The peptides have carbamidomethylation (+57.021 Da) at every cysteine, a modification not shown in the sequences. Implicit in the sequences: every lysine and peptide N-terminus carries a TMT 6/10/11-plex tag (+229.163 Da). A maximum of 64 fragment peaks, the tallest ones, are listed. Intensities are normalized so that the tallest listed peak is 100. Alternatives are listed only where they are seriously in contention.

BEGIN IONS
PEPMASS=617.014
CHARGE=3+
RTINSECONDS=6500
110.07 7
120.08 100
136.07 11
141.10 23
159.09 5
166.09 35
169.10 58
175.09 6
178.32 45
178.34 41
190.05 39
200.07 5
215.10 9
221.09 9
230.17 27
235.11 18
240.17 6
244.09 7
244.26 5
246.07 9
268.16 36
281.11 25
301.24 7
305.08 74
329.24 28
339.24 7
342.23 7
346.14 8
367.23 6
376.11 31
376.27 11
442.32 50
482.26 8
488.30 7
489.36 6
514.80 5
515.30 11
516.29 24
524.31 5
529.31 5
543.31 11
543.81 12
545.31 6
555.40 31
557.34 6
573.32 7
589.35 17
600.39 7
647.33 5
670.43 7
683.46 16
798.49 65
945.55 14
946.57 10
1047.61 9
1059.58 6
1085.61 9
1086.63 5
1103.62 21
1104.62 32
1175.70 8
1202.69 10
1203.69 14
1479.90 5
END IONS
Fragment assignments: 166.09: y1, 281.11: y2, 647.33: y6, 329.24: b1, 442.32: b2, 555.40: b3, 683.46: b4, 798.49: b5, 945.55: b6, 1103.62: b8, 1202.69: b9, 1085.61: b8-H2O, 301.24: a1, 268.16: int(VPA), 367.23: int(VPAV), 482.26: int(PAVVD), 120.08: imm. F, 230.17: whole tag, 1203.69: b9 M+1
ID: VILQDFTGVPAVVDF (confidence 99%)
Chemical formula: C85[13C]4H138N17[15N]O24
Bond coverage: 10 of 14
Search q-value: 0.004
From protein: Cytoplasmic aconitate hydratase (ACO1, P21399)
Position in protein: 83-97
Measured neutral mass: 1848.020 Da
Peptide ends: one end was not made by the enzyme
Order taken from the database: T7-G8, P10-V13

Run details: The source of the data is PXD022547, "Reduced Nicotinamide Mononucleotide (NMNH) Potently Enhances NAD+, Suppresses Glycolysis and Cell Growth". Organism of origin: Homo sapiens. The protease used was trypsin. Fragmentation by HCD; spectra measured on Orbitrap Fusion Lumos.